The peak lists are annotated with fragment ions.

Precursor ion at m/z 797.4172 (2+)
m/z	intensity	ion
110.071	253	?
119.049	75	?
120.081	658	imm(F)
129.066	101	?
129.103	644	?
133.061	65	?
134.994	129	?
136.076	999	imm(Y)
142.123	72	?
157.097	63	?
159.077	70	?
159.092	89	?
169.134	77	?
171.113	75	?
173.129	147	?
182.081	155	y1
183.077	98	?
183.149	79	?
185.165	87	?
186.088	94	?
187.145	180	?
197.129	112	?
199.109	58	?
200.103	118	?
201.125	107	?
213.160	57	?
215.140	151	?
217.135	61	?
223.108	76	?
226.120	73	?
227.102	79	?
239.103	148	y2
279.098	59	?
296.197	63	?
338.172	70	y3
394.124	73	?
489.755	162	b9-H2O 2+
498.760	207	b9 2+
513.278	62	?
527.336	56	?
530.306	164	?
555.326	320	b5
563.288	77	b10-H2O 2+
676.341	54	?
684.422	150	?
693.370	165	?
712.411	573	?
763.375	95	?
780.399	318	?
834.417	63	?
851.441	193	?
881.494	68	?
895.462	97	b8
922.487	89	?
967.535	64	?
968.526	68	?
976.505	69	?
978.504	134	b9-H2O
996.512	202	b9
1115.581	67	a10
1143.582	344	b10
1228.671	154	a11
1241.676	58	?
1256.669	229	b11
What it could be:
  RDGLLPENTFIVGY (confidence 0.99)
Modifications: none; Molecular formula: C73H112N18O22; Intensity explained: 41%; Bonds covered: 7 of 13; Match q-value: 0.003; Source protein: Glucose-6-phosphate 1-dehydrogenase (G6PD, P11413); Protein positions: 57-70; Neutral mass: 1592.820 Da; Order not fixed by the main ion series: R1-L5, P6-N8

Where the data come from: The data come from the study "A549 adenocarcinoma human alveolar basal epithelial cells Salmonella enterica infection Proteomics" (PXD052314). The study's record names Escherichia coli and Homo sapiens. Experimental condition: strain: A549; material: cells. Enzyme field: none; sample not digested. Instrument = Orbitrap Exploris 480; fragmentation = HCD.